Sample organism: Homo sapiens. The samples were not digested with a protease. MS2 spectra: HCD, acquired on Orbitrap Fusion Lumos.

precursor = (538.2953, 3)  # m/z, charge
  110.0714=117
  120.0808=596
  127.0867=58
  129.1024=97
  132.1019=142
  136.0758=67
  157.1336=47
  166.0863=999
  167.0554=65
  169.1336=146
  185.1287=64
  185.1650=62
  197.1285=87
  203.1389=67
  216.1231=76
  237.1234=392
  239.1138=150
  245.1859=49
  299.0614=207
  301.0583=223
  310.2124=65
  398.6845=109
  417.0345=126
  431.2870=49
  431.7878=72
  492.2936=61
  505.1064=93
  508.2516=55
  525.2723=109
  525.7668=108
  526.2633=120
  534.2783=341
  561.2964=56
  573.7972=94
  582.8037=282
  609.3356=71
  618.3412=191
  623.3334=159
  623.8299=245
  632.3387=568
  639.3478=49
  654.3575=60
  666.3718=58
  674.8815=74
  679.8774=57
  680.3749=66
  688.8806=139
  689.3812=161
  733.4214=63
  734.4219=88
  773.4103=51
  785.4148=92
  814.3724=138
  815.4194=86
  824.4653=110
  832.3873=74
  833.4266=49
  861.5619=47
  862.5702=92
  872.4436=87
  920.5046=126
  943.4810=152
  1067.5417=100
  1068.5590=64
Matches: {"HTSSLKVANEPVLAF": 0.99}
Modifications: none | Chemical formula: C73H117N19O22 | Error: +1.2 ppm | Share of listed intensity explained: 62% | Bond coverage: 9 of 14 | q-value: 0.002 | Source protein: Delta-1-pyrroline-5-carboxylate dehydrogenase, mitochondrial (ALDH4A1, P30038) | Protein positions: 26-40
Marked peaks:
m/z 166.0863: y1 +F
m/z 237.1234: y2 +A
m/z 239.1138: b2 +HT
m/z 526.2633: b5 +SSL
m/z 654.3575: b6 +K
m/z 824.4653: b8 +VA
m/z 1067.5417: b10 +NE
m/z 534.2783: b10^2+
m/z 582.8037: b11^2+ +P
m/z 632.3387: b12^2+ +V
m/z 688.8806: b13^2+ +L
m/z 508.2516: b5-H2O
m/z 525.2723: b10-H2O^2+
m/z 525.7668: b10-NH3^2+
m/z 573.7972: b11-H2O^2+
m/z 623.3334: b12-H2O^2+
m/z 623.8299: b12-NH3^2+
m/z 679.8774: b13-H2O^2+
m/z 157.1336: int. LA-CO
m/z 169.1336: int. PV-CO
m/z 185.1287: int. LA
m/z 197.1285: int. PV
m/z 310.2124: int. PVL
m/z 110.0714: immonium H
m/z 120.0808: immonium F
m/z 680.3749: b13-H2O^2+ iso1
m/z 689.3812: b13^2+ iso1